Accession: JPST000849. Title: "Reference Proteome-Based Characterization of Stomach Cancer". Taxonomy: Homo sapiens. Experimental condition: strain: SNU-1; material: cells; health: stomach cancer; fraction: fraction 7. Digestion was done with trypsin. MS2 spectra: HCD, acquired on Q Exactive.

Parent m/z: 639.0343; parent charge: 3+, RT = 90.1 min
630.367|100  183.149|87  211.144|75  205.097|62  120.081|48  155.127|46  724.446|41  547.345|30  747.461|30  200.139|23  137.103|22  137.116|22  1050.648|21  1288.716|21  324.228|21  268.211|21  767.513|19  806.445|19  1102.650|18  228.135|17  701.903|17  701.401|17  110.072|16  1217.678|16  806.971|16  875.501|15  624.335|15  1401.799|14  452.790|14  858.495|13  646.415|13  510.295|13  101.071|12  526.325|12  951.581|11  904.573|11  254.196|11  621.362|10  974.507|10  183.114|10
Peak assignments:
155.13: y1
254.20: y2
547.35: y5
646.42: y6
747.46: y7
1102.65: y11
1217.68: y12
1288.72: y13
1401.80: y14
701.40: y14^2
205.10: b2
137.12: y1-H2O
858.50: y8-NH3
228.14: int. GGI
324.23: int. PII
510.30: int. PIIAD
101.07: imm(Q)
110.07: imm(H)
120.08: imm(F)
701.90: y14^2+i
Assignment: FGVPIIADGGIQTVGHVVK[Label:13C(6)15N(2)]
Match probability: 0.99
Modifications: a heavy SILAC label on K19
Monoisotopic mass: 1914.0818 Da
Error: -0.4 ppm
Share of listed intensity explained: 45%
Order not fixed by the main ion series: F1-G2, V3-I5, G9-Q12, G15-V17